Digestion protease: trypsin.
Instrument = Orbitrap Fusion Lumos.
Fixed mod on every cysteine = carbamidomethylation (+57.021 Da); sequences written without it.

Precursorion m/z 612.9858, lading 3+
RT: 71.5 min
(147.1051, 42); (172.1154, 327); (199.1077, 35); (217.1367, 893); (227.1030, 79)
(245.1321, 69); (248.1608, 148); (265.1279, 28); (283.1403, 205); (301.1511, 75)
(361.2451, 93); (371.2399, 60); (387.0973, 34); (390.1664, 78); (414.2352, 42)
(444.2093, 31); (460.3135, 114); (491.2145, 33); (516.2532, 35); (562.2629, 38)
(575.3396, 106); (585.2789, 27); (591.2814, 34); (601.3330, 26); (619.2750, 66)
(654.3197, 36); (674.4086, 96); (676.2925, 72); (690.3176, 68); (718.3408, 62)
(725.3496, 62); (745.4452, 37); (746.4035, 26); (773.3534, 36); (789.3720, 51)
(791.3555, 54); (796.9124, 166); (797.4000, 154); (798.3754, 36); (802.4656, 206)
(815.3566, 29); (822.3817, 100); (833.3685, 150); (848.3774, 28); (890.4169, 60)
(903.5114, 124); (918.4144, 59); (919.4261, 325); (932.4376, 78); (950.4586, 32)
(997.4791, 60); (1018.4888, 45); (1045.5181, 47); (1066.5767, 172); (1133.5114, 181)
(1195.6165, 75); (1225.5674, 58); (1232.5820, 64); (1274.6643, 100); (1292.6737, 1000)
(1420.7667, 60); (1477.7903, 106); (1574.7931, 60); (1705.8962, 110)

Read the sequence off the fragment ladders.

The precursor, m/z 612.9858 with charge state 3+, has neutral mass 1835.936 Da.

In the y series, reading runs from the C-terminus and begins at water plus a proton (19.018):
y2 248.1608: +229.1430 = possibly K + T
y3 361.2451: +113.0843 = L/I
y4 460.3135: +99.0684 = V
y5 575.3396: +115.0261 = D
y6 674.4086: +99.0690 = V
y7 745.4452: +71.0366 = A
y8 802.4656: +57.0204 = G
y9 903.5114: +101.0458 = T
y10 1066.5767: +163.0653 = Y
y11 1195.6165: +129.0398 = E
y12 1292.6737: +97.0572 = P
y13 1420.7667: +128.0930 = K
y14 1477.7903: +57.0236 = G
y16 1705.8962: +228.1059 = possibly D + L/I, or E + V, or M + P
Last y ion to MH+: 131.05 = M

Combined: M<gap 228.1059>GKPEYTGAVDVL<gap 229.1430>. These steps give only the mass of each gap. Any L could be I.

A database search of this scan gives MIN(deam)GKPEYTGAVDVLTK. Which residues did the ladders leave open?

- IN(deam): calculated 228.111, observed 228.1059
- TK: calculated 229.143, observed 229.1430
The whole peptide comes to 1835.934 Da, against 1835.936 measured.

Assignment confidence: 98%
Peak assignments:
m/z 248.1608: y2
m/z 361.2451: y3
m/z 460.3135: y4
m/z 575.3396: y5
m/z 674.4086: y6
m/z 745.4452: y7
m/z 802.4656: y8
m/z 903.5114: y9
m/z 1066.5767: y10
m/z 1195.6165: y11
m/z 1292.6737: y12
m/z 1420.7667: y13
m/z 1477.7903: y14
m/z 796.9124: y15^2
m/z 1705.8962: y16
m/z 245.1321: b2
m/z 1274.6643: y12-H2O
m/z 1574.7931: y15-H2O
m/z 217.1367: a2
m/z 199.1077: internal PE-CO
m/z 227.1030: internal PE
m/z 301.1511: internal N(deam)GK
m/z 390.1664: internal PEY
m/z 414.2352: internal IN(deam)GK
m/z 491.2145: internal PEYT
m/z 619.2750: internal PEYTGA